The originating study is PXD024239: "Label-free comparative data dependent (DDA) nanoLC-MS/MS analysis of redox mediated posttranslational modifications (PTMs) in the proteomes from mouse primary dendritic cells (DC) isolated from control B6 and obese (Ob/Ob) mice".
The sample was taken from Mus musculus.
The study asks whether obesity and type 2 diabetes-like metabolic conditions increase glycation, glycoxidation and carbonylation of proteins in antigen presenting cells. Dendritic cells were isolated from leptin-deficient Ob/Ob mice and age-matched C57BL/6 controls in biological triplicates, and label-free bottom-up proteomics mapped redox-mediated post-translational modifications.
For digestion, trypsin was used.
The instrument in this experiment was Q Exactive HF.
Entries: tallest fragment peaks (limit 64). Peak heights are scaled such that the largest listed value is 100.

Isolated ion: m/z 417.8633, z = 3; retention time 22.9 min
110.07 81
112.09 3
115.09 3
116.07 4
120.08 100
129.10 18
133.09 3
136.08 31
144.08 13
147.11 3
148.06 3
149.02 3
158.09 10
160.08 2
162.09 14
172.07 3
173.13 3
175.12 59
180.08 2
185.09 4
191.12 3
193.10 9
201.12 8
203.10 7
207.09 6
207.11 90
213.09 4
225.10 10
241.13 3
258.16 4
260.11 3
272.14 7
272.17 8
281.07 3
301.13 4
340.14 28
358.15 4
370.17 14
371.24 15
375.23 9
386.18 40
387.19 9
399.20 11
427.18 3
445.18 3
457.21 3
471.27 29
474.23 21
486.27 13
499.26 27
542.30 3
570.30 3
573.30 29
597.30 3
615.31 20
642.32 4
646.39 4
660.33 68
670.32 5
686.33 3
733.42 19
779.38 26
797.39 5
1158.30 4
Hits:
#1 SFGYHSVSPDR (confident)
PTMs: none
Monoisotopic mass: 1250.5680 Da
Precursor mass error: +0.1 ppm
Cleavages seen: 5 of 10
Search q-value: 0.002
Source protein: Dipeptidyl peptidase 4 (Dpp4, P28843)
Position in protein: 95-105
Species: Mus musculus
Cleavage: one end was not made by the enzyme
Peak annotations: imm H 110.07; imm R-NH3 112.09; imm F 120.08; imm Y 136.08; y1-NH3 158.09; y1 175.12; SP internal 185.09; HS-H2O internal 207.09; a2 207.11; PD internal 213.09; HS internal 225.10; y2-H2O 272.14; YH internal 301.13; b6++ 340.14; y3-NH3 370.17; y7++ 399.20; y4-NH3 457.21; y4 474.23; y5 573.30; y6-H2O 642.32; y6 660.33; y7-H2O 779.38; y7 797.39